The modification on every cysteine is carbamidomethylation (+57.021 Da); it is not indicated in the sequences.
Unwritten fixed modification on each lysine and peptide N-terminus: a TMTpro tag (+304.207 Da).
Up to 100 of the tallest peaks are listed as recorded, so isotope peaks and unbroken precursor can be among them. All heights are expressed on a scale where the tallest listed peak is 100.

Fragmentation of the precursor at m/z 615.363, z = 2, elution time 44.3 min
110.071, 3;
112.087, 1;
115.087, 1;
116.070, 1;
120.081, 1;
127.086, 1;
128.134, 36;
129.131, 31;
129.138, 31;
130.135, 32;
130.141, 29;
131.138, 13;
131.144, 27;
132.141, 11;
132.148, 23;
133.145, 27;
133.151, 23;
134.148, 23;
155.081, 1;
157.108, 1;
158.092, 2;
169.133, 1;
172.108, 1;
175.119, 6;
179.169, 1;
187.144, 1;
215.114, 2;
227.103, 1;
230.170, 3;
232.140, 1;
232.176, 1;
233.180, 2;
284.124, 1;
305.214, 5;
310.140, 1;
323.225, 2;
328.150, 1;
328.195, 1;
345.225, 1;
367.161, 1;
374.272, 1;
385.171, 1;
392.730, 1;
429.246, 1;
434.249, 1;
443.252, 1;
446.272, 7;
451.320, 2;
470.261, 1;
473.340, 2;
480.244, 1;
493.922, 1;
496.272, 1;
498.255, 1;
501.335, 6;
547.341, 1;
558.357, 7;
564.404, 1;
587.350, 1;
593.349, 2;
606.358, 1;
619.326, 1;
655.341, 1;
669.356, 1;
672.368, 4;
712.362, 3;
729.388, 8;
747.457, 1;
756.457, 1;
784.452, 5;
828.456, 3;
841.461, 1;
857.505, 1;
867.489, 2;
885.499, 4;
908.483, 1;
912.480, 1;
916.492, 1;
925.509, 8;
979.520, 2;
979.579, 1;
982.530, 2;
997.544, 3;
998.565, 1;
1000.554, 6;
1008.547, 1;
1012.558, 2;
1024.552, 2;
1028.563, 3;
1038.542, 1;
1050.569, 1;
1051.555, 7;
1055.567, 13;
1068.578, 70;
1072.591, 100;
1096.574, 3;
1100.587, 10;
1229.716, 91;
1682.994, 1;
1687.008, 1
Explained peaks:
* 112.09 = immonium R-NH3
* 128.13 = reporter ion
* 129.13 = reporter ion
* 129.14 = reporter ion
* 130.14 = reporter ion
* 130.14 = reporter ion
* 131.14 = reporter ion
* 131.14 = reporter ion
* 132.14 = reporter ion
* 132.15 = reporter ion
* 133.15 = reporter ion
* 133.15 = reporter ion
* 134.15 = reporter ion
* 157.11 = y1-H2O
* 158.09 = y1-NH3
* 175.12 = y1
* 215.11 = y2-NH3
* 232.14 = y2
* 305.21 = intact tag
* 328.20 = y3-NH3
* 345.23 = y3
* 374.27 = a1
* 429.25 = y4-NH3
* 446.27 = y4
* 473.34 = a2
* 501.34 = b2
* 558.36 = b3
* 606.36 = precursor-H2O++
* 655.34 = y6-NH3
* 672.37 = y6
* 712.36 = y7-NH3
* 729.39 = y7
* 756.46 = a5
* 784.45 = b5
* 828.46 = y8
* 857.51 = a6
* 867.49 = b6-H2O
* 885.50 = b6
* 1229.72 = precursor
Assignment: PVGPETLGR
ID confidence: 99%
Modified residues: only the fixed ones | Molecular formula: C48[13C]7H93N13[15N]2O16 | Monoisotopic mass: 1228.7100 Da | Matched intensity: 63% | Bonds covered: 7 of 8 | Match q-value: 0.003 | Termini: one end was not made by the enzyme | Order not fixed by the main ion series: P4-E5

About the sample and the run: Organism of origin: Rattus norvegicus. Sample details: material: hippocampus; time: aged (70 weeks old at start); tmt mix: ethanol gavage and water gavage rats; fraction: 23. The digest was prepared with trypsin. The mass spectrometer used for acquisition was Q Exactive HF.